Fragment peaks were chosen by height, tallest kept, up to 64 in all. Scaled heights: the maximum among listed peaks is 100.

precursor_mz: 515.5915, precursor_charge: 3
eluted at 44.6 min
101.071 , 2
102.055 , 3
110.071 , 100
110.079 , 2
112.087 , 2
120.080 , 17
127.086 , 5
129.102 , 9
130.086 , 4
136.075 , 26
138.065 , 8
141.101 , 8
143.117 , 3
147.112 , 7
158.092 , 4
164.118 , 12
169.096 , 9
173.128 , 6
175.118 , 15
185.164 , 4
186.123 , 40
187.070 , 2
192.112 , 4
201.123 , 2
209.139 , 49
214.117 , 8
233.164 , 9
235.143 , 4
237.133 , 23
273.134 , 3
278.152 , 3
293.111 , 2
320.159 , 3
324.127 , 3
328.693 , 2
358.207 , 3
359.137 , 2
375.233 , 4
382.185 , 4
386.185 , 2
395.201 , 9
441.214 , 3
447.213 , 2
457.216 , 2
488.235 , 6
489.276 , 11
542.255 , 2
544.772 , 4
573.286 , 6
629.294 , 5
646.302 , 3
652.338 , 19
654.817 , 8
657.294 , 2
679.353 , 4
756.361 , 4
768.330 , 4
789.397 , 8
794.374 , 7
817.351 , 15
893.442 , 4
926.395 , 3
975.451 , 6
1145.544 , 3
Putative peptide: HVYGLGEHYNSLR - 0.99
Modified residues: none
Chemical formula: C69H101N21O20
Monoisotopic mass: 1543.7532 Da
Mass error: -0.3 ppm
Source protein: Otu2 protein (DASC09_020400, A0AAV5QK11)
Annotation: y1 at 175.12, y3 at 375.23, y4 at 489.28, y5 at 652.34, y6 at 789.40, y6^2+ at 395.20, y8 at 975.45, y8^2+ at 488.24, y9^2+ at 544.77, y10^2+ at 573.29, y11^2+ at 654.82, b2 at 237.13, b4 at 457.22, b7 at 756.36, b8^2+ at 447.21, y1-NH3 at 158.09, y3-NH3 at 358.21, y11-NH3^2+ at 646.30, b3-H2O at 382.19, a2 at 209.14, internal SL-CO at 173.13, internal GE at 187.07, internal SL at 201.12, internal VYG at 320.16, internal GEH at 324.13, imm E at 102.06, imm H at 110.07, imm R-NH3 at 112.09, imm Y at 136.08

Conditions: The digestion used trypsin. Mass spectrometer Q Exactive, fragmentation HCD.